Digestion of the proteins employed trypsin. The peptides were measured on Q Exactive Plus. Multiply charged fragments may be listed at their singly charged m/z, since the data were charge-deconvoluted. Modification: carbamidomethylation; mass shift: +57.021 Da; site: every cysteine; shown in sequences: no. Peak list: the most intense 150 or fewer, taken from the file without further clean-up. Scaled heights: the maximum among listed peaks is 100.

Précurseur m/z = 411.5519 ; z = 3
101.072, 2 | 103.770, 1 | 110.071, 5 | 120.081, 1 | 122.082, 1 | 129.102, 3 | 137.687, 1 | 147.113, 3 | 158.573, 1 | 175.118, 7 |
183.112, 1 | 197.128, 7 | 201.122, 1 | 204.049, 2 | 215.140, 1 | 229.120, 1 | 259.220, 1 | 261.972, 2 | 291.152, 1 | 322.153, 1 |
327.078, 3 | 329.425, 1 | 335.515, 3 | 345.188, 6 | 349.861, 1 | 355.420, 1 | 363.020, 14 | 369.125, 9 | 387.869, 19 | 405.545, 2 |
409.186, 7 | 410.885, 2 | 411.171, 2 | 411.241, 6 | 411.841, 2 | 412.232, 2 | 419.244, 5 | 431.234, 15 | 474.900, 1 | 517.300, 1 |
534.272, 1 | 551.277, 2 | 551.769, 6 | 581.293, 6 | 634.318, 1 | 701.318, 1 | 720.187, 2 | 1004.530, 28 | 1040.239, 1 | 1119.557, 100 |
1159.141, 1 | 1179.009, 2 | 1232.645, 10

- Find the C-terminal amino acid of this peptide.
  R (arginine).

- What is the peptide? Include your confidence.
  1. IDGREKDMIR	firm

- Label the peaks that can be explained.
  y1 at 175.118, a2 at 201.122, b2 at 229.120, y8^3 at 335.515, parent-18^3 at 405.545, y3 at 419.244, y4 at 534.272, y9-18^2 at 551.277, y9-17^2 at 551.769, y8 at 1004.530, y9 at 1119.557, parent at 1232.645